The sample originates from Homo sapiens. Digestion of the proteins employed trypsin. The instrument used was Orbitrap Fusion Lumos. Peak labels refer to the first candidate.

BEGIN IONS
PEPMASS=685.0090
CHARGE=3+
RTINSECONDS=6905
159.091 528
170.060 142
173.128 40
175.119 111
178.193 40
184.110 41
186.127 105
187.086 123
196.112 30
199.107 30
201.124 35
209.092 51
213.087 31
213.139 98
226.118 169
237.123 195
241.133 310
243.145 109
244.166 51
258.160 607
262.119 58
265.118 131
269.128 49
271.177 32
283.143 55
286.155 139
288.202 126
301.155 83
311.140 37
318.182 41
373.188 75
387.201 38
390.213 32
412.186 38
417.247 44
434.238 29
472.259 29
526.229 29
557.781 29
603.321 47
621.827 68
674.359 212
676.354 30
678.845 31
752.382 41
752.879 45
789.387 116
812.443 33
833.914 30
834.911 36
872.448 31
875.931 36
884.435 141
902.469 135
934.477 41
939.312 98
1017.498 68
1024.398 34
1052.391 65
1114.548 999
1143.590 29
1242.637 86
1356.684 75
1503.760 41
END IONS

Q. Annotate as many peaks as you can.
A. imm. W 159.09 | int(VT-CO) 173.13 | y1 175.12 | int(VT) 201.12 | int(PD) 213.09 | int(TY-CO) 237.12 | int(NK) 243.15 | a2 258.16 | int(FN) 262.12 | int(TY) 265.12 | y2-NH3 271.18 | int(YF-CO) 283.14 | b2 286.16 | y2 288.20 | int(YF) 311.14 | b3 387.20 | int(FNK) 390.21 | int(TYF) 412.19 | y3 417.25 | int(TYFN) 526.23 | y9 2+ 557.78 | y4 603.32 | y10 2+ 621.83 | y5 674.36 | y11 2+ 678.85 | y12 2+ 752.38 | y12 2+ M+1 752.88 | y6 789.39 | y13 2+ 833.91 | y14-NH3 2+ 875.93 | y14 2+ 884.44 | y7 902.47 | y8 1017.50 | y9 1114.55 | y10 1242.64 | y11 1356.68 | y12 1503.76

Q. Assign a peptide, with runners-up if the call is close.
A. WVTYFNKPDIDAWELR (very high)

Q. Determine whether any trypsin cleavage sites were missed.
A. None.

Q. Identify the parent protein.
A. Cytochrome c oxidase subunit 5A, mitochondrial (COX5A, P20674), residues 56 to 71.

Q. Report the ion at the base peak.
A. m/z 1114.548 represents y9, namely the last 9 residues (PDIDAWELR), charge 1+.